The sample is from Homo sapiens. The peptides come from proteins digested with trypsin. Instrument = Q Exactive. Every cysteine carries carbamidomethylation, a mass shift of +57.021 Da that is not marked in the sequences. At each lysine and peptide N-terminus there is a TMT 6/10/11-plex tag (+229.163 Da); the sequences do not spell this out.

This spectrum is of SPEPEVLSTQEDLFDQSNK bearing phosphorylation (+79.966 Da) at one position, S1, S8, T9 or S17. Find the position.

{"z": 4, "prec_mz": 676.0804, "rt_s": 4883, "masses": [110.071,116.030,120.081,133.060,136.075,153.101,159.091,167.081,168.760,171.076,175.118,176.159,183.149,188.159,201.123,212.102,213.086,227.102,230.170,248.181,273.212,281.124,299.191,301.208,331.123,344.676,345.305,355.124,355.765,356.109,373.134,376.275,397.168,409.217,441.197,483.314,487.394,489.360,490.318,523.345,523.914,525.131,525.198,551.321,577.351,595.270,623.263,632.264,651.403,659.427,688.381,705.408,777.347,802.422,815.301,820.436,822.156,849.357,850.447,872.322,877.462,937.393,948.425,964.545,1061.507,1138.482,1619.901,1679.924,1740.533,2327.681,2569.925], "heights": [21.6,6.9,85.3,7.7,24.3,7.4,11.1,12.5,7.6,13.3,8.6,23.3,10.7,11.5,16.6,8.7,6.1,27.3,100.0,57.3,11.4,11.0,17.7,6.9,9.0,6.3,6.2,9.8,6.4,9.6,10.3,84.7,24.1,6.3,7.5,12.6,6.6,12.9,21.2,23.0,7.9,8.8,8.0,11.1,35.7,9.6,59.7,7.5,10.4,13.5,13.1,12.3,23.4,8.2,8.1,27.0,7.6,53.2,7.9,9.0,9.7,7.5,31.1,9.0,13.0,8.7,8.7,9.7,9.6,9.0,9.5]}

Judged by b3 at 623.263, b5 at 849.357 and b6 at 948.425, the fit is to S1 and not to S8. The assignment to S1 agrees with b3 at 623.263, b5 at 849.357 and b6 at 948.425, while the assignment to T9 does not. Putting the modification on S1 matches y3 at 577.351, b3 at 623.263 and b5 at 849.357; putting it on S17 does not. The modification lies on S1, hence S[Phospho]PEPEVLSTQEDLFDQSNK.

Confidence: 99%
Fragment ions: 230.170: tag ion | 120.081: immonium F | 376.275: y1 | 623.263: b3 | 849.357: b5 | 577.351: y3 | 948.425: b6 | 820.436: y5 | 397.168: b1 | 490.318: y2 | 688.381: y4-NH3 | 1061.507: b7 | 705.408: y4 | 373.134: QED internal | 355.124: QED-H2O internal | 595.270: a3 | 331.123: DQS internal | 802.422: y5-H2O | 850.447: b6-H3PO4